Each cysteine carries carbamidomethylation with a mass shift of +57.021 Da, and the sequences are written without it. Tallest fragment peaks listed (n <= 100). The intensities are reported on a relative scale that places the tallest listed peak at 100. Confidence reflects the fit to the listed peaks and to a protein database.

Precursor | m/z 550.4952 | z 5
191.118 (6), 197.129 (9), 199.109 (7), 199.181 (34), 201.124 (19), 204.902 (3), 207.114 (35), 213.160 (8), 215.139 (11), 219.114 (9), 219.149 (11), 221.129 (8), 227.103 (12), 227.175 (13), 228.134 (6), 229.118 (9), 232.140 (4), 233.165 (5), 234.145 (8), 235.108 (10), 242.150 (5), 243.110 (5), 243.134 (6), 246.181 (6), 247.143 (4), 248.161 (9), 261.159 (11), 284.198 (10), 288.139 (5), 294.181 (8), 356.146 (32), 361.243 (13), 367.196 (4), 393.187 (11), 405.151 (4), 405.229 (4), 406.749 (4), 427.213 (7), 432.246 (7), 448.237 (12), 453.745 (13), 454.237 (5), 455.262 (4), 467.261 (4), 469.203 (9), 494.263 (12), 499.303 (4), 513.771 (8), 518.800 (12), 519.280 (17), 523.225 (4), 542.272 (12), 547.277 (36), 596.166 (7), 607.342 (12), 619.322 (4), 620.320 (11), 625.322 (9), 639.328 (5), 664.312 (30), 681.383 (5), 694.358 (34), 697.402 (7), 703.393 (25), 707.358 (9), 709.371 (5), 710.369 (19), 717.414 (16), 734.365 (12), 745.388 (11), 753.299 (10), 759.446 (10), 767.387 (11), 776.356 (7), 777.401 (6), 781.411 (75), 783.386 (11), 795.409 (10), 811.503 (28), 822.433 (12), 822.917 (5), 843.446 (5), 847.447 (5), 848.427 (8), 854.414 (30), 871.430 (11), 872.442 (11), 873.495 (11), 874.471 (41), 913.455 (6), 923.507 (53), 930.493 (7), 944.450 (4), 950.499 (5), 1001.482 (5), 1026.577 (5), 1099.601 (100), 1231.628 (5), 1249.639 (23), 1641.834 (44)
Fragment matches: none made
Interpretation: not identified

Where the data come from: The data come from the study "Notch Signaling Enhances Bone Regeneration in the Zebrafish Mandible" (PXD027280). Species sampled: Danio rerio. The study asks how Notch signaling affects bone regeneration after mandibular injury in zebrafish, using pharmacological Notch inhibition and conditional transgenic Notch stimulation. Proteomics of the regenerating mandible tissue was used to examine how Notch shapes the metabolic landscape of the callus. The sample: material: regenerating mandible tissue. The proteins were cleaved with trypsin. The instrument was Q Exactive HF. Where isotope peaks gave a fragment's charge, it was converted to its singly charged m/z.